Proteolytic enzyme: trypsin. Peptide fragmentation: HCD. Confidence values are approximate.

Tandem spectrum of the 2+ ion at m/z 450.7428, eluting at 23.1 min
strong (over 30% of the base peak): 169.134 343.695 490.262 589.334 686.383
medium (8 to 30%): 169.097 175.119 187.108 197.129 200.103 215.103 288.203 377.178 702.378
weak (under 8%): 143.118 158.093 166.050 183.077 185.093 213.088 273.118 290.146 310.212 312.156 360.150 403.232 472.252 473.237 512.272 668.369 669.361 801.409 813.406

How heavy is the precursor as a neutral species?
Mass (neutral) 899.471 Da, computed as (m/z − 1.00728) × 2.

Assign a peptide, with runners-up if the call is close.
VDPVLSDR (prob. 99%)

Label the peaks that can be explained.
175.119 is y1 | 290.146 is y2 | 377.178 is y3 | 490.262 is y4 | 589.334 is y5 | 686.383 is y6 | 343.695 is y6++ | 801.409 is y7 | 215.103 is b2 | 312.156 is b3 | 158.093 is y1-NH3 | 273.118 is y2-NH3 | 360.150 is y3-NH3 | 472.252 is y4-H2O | 473.237 is y4-NH3 | 668.369 is y6-H2O | 669.361 is y6-NH3 | 187.108 is a2 | 169.134 is internal PV-CO | 185.093 is internal DP-CO | 197.129 is internal PV | 213.088 is internal DP | 310.212 is internal PVL | 512.272 is internal PVLSD